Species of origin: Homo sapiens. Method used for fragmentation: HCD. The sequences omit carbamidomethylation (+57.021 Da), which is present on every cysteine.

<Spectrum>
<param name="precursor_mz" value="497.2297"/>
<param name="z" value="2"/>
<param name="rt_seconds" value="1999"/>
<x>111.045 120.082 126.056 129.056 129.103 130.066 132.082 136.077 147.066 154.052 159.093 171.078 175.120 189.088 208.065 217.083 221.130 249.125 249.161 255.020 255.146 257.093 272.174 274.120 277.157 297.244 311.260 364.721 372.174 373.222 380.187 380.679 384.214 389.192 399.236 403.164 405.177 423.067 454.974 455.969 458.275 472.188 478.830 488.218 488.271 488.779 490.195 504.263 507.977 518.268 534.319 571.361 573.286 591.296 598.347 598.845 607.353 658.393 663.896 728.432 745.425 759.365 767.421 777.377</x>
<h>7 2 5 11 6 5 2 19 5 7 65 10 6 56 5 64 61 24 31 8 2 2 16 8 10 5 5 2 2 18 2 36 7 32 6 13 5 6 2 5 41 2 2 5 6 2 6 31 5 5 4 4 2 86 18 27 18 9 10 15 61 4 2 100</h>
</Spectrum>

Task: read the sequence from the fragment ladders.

The precursor has m/z 497.2297 and charge 2+, which gives a neutral mass of 992.445 Da.

The y series is read from the C-terminus and starts from water plus a proton (19.018):
y1 175.120: +156.102 = R
y2 272.174: +97.054 = P
y3 373.222: +101.048 = T
y4 504.263: +131.041 = M
y5 591.296: +87.033 = S
y6 777.377: +186.081 = W
End of the y ladder to MH+: 216.08 = a gap that may be D + T, or E + S (this step gives no order)

Reading from the N-terminal end, the b series starts at a proton (1.007):
b2 217.083: +216.076 = a gap that may be D + T, or E + S (this step gives no order)
b3 403.164: +186.081 = W
b4 490.195: +87.031 = S

Reading, N- to C-terminus: [216.076 Da]WSMTPR (unresolved stretches are given as masses).

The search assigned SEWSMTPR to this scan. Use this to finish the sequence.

SE accounts for the 216.076 gap (calc. 216.075).
Its calculated mass is 992.439 Da, and the precursor gives 992.445.

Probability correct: 0.99
Peak labels:
y1 175.12
y2 272.17
y3 373.22
y4 504.26
y5 591.30
y6 777.38
y6 2+ 389.19
b2 217.08
b3 403.16
b4 490.20
y2-NH3 255.15
y5-H2O 573.29
y6-H2O 759.37
y6-H2O 2+ 380.19
y6-NH3 2+ 380.68
b4-H2O 472.19
a2 189.09
WS internal 274.12
imm. W 159.09